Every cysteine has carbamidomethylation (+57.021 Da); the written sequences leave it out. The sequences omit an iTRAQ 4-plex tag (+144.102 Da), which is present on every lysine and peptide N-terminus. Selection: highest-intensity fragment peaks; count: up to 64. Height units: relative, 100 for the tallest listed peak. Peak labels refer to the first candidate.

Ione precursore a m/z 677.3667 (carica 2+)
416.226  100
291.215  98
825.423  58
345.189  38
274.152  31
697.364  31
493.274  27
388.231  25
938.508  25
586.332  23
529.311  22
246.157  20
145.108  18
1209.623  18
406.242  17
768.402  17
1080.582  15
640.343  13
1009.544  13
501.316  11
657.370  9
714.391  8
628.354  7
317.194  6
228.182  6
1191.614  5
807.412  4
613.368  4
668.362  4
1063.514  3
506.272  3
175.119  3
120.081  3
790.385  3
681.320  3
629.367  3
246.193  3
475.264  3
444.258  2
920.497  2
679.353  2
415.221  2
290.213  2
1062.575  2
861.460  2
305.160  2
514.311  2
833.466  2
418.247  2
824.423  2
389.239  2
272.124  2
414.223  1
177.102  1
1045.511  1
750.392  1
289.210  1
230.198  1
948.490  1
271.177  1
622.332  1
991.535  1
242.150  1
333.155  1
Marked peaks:
mz,ion
291.215,y1 +K
406.242,y2 +D
493.274,y3 +S
640.343,y4 +F
697.364,y5 +G
768.402,y6 +A
825.423,y7 +G
938.508,y8 +L
1009.544,y9 +A
1080.582,y10 +A
274.152,b1 +E
345.189,b2 +A
416.226,b3 +A
529.311,b4 +L
586.332,b5 +G
657.370,b6 +A
714.391,b7 +G
861.460,b8 +F
948.490,b9 +S
1063.514,b10 +D
475.264,y3-H2O
622.332,y4-H2O
679.353,y5-H2O
750.392,y6-H2O
807.412,y7-H2O
920.497,y8-H2O
991.535,y9-H2O
1062.575,y10-H2O
1045.511,b10-H2O
246.157,a1
317.194,a2
388.231,a3
501.316,a4
833.466,a8
668.362,p-H2O++
242.150,internal ALG
333.155,internal GAGF
120.081,F immonium
145.108,intact tag
Call: EAALGAGFSDK
Chance of being right: 99%
Mods: only the fixed ones; Molecular formula: C54[13C]6H96N14[15N]2O19; Intensity explained: 89%; Bond coverage: 10 of 10; From protein: Trifunctional enzyme subunit beta, mitochondrial (Hadhb, Q99JY0); Measured neutral mass: 1352.719 Da

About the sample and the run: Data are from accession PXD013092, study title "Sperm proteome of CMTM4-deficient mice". Sample origin: Mus musculus. Sample conditions: material: sperm; itraq mix: Cmtm4 knockout and wild type. Enzyme: trypsin. Tandem mass spectra were obtained on Q Exactive.